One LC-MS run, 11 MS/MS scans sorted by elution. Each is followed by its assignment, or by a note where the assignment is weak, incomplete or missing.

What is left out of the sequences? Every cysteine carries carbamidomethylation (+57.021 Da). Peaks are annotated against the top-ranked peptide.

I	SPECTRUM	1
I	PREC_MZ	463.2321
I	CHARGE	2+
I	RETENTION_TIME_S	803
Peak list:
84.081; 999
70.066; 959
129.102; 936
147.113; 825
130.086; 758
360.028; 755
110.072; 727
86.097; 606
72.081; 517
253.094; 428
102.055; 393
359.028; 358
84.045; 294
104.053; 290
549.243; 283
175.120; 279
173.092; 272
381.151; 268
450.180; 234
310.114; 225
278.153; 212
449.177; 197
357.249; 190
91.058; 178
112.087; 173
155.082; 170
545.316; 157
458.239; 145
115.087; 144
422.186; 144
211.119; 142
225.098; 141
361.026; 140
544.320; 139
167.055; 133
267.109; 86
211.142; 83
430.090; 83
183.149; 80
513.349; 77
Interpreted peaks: no assignments
Call: unidentified

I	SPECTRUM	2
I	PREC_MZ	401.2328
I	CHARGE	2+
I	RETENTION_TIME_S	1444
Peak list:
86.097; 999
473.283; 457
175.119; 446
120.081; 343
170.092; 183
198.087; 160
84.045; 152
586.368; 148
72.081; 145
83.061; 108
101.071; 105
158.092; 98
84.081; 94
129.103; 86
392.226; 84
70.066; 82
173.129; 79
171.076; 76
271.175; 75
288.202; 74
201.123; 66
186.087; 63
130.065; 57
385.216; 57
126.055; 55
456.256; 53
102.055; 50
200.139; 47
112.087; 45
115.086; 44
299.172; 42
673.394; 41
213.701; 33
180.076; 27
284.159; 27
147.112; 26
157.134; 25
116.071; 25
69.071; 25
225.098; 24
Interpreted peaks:
| m/z | ion |
|---|---|
| 175.12 | y1 +R |
| 288.20 | y2 +I |
| 473.28 | y4 +NA |
| 586.37 | y5 +I |
| 158.09 | y1-17 |
| 271.18 | y2-17 |
| 456.26 | y4-17 |
| 198.09 | b2-18 |
| 392.23 | precursor-18(2+) |
| 186.09 | internal NA |
| 299.17 | internal INA |
| 86.10 | L/I immonium |
| 112.09 | R-17 immonium |
Call: TNINAIR
Probability correct: 75%
Other contenders: another sequence or form (confidence 25%)

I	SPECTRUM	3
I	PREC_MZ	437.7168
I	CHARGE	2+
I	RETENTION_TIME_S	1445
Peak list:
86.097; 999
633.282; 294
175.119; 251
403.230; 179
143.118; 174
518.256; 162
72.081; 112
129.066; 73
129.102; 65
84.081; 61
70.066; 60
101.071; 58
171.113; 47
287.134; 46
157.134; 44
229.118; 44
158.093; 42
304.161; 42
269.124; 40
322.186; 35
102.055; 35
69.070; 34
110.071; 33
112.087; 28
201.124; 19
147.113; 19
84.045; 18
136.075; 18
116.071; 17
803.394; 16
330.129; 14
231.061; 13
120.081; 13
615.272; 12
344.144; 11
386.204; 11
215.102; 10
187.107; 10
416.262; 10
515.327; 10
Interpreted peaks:
| m/z | ion |
|---|---|
| 175.12 | y1 +R |
| 403.23 | y3 +EV |
| 518.26 | y4 +D |
| 633.28 | y5 +D |
| 803.39 | y7 +VA |
| 171.11 | b2 +AV |
| 158.09 | y1-17 |
| 386.20 | y3-17 |
| 615.27 | y5-18 |
| 143.12 | a2 |
| 201.12 | internal EV-28 |
| 229.12 | internal EV |
| 231.06 | internal DD |
| 344.14 | internal DEV |
| 72.08 | V immonium |
| 84.05 | E-18 immonium |
| 102.06 | E immonium |
| 112.09 | R-17 immonium |
Call: AVADDEVR
Probability correct: 90%
From protein: Enoyl-CoA hydratase (HYPDE_30808, N0BBC1); Location: 58-65

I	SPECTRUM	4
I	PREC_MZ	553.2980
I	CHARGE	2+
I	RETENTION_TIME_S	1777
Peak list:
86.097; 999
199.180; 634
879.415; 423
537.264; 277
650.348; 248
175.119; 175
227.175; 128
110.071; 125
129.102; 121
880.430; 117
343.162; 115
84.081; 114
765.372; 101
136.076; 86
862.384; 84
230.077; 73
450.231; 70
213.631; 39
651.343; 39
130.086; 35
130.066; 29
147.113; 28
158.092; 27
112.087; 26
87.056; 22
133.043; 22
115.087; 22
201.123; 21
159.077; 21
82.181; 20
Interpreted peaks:
| m/z | ion |
|---|---|
| 175.12 | y1 +R |
| 450.23 | y4 +STS |
| 537.26 | y5 +S |
| 650.35 | y6 +I |
| 765.37 | y7 +D |
| 879.42 | y8 +N |
| 227.18 | b2 +LI |
| 158.09 | y1-17 |
| 862.38 | y8-17 |
| 199.18 | a2 |
| 201.12 | internal IS |
| 230.08 | internal ND |
| 343.16 | internal IND |
| 86.10 | L/I immonium |
| 87.06 | N immonium |
| 112.09 | R-17 immonium |
Call: LINDISSTSR
Probability correct: 95%

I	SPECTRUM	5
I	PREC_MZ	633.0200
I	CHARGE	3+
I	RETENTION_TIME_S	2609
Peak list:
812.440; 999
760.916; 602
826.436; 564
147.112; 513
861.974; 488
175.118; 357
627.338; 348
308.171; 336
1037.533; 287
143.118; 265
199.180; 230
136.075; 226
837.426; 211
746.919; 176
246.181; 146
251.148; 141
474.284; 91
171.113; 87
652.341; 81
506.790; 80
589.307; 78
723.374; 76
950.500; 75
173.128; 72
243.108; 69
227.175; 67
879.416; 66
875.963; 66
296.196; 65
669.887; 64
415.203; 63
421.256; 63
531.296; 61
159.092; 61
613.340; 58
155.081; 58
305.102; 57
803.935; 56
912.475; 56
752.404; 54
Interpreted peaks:
| m/z | ion |
|---|---|
| 147.11 | y1 +K |
| 246.18 | y2 +V |
| 531.30 | y5 +PGM |
| 243.11 | b2 +NQ |
| 627.34 | b11(2+) |
| 760.92 | b14(2+) +IPG |
| 826.44 | b15(2+) +M |
| 875.96 | b16(2+) +V |
| 752.40 | b14-17(2+) |
Call: NQLRELASQGRIPGMVK
Probability correct: 90%

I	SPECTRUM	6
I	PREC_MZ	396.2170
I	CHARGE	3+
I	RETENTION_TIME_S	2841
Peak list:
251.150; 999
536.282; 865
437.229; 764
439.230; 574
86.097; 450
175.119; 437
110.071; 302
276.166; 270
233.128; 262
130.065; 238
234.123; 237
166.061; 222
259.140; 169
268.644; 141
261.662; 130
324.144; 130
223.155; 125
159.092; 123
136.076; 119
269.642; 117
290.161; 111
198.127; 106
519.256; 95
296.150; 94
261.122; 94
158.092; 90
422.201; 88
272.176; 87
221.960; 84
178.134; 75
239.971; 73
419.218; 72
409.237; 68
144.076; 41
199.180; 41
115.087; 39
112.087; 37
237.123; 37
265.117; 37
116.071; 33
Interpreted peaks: no assignments
Call: unassigned

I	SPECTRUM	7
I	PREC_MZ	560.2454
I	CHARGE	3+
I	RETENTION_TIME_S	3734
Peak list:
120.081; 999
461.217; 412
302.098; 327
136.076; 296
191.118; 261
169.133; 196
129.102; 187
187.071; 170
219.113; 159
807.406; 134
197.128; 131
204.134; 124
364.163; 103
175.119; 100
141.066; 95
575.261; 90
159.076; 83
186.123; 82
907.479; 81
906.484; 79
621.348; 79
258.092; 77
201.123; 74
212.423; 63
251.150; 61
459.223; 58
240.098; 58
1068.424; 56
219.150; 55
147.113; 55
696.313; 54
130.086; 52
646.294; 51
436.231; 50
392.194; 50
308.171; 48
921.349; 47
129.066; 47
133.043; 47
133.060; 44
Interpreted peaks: no assignments
Call: no peptide assigned

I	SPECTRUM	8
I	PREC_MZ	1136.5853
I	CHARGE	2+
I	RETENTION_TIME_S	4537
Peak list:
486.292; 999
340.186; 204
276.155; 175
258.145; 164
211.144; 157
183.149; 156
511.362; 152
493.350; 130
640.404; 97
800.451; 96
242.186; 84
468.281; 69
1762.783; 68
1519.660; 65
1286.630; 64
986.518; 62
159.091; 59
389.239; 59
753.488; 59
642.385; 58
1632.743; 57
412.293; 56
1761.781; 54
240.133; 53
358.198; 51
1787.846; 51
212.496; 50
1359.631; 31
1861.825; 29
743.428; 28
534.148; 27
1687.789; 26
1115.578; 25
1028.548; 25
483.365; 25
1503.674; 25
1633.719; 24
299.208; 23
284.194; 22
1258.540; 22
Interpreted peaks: no assignments
Call: no reliable match

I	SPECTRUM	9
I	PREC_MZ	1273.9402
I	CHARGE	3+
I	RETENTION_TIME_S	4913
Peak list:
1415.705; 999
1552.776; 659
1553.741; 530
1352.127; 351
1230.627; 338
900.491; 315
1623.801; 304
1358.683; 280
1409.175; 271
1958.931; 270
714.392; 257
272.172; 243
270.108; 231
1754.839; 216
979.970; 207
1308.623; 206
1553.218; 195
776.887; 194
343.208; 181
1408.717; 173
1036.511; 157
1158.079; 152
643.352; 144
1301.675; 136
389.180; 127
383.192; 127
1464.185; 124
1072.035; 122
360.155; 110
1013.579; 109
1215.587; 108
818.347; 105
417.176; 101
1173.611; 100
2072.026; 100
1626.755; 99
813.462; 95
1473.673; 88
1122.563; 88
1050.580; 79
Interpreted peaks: no assignments
Call: unidentified

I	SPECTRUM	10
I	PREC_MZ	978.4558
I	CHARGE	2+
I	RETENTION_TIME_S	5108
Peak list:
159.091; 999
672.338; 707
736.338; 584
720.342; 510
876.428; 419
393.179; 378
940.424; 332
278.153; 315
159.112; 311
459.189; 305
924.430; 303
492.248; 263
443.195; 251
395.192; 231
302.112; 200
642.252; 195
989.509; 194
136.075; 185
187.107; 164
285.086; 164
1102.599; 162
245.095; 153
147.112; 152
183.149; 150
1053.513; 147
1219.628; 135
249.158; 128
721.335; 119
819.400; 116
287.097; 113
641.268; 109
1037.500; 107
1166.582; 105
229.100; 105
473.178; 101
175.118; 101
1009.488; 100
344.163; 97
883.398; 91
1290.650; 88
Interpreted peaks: no assignments
Call: no peptide assigned

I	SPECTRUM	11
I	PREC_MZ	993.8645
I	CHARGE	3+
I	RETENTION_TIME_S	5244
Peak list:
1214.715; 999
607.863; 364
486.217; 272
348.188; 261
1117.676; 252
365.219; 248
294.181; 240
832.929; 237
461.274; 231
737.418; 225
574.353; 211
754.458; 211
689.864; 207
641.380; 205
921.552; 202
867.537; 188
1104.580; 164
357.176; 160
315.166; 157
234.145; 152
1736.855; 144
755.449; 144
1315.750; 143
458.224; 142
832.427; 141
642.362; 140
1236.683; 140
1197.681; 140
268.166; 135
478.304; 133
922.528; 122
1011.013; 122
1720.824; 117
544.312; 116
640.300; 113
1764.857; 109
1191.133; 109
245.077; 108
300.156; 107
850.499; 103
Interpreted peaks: no assignments
Call: none found

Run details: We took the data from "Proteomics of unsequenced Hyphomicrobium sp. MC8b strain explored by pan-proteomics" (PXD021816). The sample was sourced from Hyphomicrobium sp. MC8b. Cell pellets lysed in LDS buffer with bead beating; short SDS-PAGE, single gel band in-gel trypsin digestion; nanoLC C18 90-min gradient on Q Exactive HF, Top20 data-dependent HCD, label-free quantification. Protease used: trypsin. The spectra were recorded on Q Exactive HF.